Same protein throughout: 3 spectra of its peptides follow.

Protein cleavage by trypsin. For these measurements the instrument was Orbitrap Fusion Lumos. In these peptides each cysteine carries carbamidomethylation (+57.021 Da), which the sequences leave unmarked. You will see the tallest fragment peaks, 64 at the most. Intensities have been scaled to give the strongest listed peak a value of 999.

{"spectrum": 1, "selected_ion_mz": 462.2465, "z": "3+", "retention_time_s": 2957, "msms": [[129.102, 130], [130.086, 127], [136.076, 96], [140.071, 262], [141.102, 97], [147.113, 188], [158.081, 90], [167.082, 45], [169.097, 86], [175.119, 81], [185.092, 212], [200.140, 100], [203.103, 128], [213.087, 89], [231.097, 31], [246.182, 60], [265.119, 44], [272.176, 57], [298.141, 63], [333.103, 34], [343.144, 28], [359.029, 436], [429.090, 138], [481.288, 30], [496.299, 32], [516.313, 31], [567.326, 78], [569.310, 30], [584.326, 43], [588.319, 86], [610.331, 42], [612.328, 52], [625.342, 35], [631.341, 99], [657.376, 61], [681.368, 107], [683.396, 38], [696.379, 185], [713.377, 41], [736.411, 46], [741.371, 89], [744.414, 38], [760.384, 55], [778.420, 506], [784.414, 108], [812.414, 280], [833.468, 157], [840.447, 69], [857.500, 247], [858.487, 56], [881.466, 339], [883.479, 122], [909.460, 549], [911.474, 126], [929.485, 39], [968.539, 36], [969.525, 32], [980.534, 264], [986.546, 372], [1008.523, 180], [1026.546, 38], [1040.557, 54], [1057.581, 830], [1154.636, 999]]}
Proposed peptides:
#1 ETPAELRPNMVK, probability 99%
Peak labels: 147.113 y1, 246.182 y2, 588.319 y5, 744.414 y6, 857.500 y7, 986.546 y8, 1057.581 y9, 1154.636 y10, 231.097 b2, 129.102 y1-H2O, 130.086 y1-NH3, 968.539 y8-H2O, 969.525 y8-NH3, 1040.557 y9-NH3, 569.310 y10-NH3^2+, 213.087 b2-H2O, 203.103 a2, 298.141 internal-PAE, 343.144 internal-PNM, 481.288 internal-LRPN, 567.326 internal-PAELR

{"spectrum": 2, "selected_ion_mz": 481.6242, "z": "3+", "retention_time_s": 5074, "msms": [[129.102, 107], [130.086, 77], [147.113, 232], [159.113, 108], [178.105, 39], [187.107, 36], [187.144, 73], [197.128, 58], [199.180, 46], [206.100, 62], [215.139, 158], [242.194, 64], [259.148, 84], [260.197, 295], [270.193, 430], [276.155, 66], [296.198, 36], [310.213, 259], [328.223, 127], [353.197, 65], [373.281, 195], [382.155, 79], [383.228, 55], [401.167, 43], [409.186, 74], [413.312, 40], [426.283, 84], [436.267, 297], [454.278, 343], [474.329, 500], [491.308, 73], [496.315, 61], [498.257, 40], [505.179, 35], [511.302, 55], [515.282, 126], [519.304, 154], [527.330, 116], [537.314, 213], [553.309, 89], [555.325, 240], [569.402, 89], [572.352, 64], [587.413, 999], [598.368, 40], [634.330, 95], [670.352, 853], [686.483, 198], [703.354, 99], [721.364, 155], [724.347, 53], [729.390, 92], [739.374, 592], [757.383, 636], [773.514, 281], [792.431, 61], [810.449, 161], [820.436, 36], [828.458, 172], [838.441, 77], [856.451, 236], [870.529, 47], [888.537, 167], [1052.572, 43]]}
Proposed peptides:
#1 RLPSTDSVLTLLK, probability 99%
Peak labels: 147.113 y1, 260.197 y2, 373.281 y3, 187.144 y3^2+, 474.329 y4, 587.413 y5, 686.483 y6, 773.514 y7, 888.537 y8, 270.193 b2, 454.278 b4, 555.325 b5, 670.352 b6, 757.383 b7, 856.451 b8, 129.102 y1-H2O, 130.086 y1-NH3, 569.402 y5-H2O, 870.529 y8-H2O, 436.267 b4-H2O, 537.314 b5-H2O, 739.374 b7-H2O, 838.441 b8-H2O, 1052.572 b10-H2O, 426.283 a4, 527.330 a5, 729.390 a7, 828.458 a8, 159.113 internal-SV-CO, 187.107 internal-SV, 197.128 internal-LT-H2O, 215.139 internal-LT, 310.213 internal-LTL-H2O, 328.223 internal-LTL, 401.167 internal-PSTD

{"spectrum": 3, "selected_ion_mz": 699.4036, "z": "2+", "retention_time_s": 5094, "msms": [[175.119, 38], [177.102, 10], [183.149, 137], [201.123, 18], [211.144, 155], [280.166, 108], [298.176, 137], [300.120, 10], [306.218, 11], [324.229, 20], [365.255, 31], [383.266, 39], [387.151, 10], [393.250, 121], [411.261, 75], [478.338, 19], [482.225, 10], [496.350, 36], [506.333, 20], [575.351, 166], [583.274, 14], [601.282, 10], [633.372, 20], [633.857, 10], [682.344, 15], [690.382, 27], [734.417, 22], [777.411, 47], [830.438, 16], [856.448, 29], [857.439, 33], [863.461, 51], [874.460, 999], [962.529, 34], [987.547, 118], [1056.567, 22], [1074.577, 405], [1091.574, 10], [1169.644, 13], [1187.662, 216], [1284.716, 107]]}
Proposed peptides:
#1 IPLSLPSDSLTVR, probability 99%
Peak labels: 175.119 y1, 575.351 y5, 690.382 y6, 777.411 y7, 874.460 y8, 987.547 y9, 1074.577 y10, 1187.662 y11, 1284.716 y12, 211.144 b2, 324.229 b3, 411.261 b4, 856.448 y8-H2O, 857.439 y8-NH3, 1056.567 y10-H2O, 1169.644 y11-H2O, 633.857 y12-H2O^2+, 306.218 b3-H2O, 393.250 b4-H2O, 506.333 b5-H2O, 183.149 a2, 383.266 a4, 201.123 internal-LS, 280.166 internal-PLS-H2O, 298.176 internal-PLS, 300.120 internal-PSD, 387.151 internal-PSDS, 601.282 internal-PSDSLT

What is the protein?
Trehalose 6-phosphate phosphatase (g.36273, A0A1B6GZM0, Cuerna arida).

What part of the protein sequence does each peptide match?
ETPAELRPNMVK (206-217), RLPSTDSVLTLLK (307-319), IPLSLPSDSLTVR (351-363).

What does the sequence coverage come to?
Coverage: 38 of 373 residues, 10%.